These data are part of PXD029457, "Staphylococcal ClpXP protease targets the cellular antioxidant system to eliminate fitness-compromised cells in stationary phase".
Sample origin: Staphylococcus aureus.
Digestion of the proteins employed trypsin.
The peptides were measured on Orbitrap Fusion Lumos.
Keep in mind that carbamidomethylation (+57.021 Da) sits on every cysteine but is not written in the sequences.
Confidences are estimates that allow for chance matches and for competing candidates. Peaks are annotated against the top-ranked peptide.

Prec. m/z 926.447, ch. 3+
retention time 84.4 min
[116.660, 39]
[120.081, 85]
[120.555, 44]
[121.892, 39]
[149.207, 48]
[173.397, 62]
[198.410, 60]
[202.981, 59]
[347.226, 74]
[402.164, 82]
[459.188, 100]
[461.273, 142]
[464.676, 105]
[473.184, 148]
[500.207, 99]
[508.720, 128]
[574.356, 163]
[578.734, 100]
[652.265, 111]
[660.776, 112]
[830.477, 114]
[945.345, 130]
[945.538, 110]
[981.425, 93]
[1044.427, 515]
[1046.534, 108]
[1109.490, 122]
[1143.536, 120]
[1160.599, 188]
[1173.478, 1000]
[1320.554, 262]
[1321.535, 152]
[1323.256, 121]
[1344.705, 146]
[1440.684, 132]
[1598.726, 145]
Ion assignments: [(347.23, "y3"), (461.27, "y4"), (574.36, "y5"), (830.48, "y8"), (1046.53, "y10"), (1160.60, "y11"), (1344.71, "y13"), (945.35, "b8"), (473.18, "b8++"), (1044.43, "b9"), (1173.48, "b10"), (1320.55, "b11"), (660.78, "b11++"), (464.68, "b8-NH3++"), (578.73, "b10-NH3++"), (652.27, "b11-NH3++"), (402.16, "internal TDGQ"), (120.08, "immonium F")]
Best match: M(+15.99)IDHGM(+15.99)NNVEFIAINTDGQALNLSK - 90%
PTMs: oxidation on M1 and oxidation on M6
Formula: C117H189N33O41S2
Cleavages seen: 11 of 24
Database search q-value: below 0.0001
Precursor neutral mass: 2776.319 Da